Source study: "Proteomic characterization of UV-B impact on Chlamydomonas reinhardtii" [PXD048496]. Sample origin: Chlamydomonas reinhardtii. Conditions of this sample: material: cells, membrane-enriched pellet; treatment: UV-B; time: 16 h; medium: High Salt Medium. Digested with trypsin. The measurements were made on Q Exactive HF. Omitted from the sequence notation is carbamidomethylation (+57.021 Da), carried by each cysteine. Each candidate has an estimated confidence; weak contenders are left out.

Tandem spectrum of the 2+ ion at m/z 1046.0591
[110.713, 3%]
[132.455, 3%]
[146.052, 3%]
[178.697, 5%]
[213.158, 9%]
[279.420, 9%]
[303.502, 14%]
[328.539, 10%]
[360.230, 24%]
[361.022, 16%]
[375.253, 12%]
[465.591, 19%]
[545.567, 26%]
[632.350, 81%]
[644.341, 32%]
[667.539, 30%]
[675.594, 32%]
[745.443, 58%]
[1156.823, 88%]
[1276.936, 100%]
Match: LVFVQSIDDLTDIPFVNR - 0.60; or other - 0.40
Measured neutral mass: 2090.104 Da
Peak labels: 632.350 y5; 745.443 y6; 360.230 b3; 213.158 b2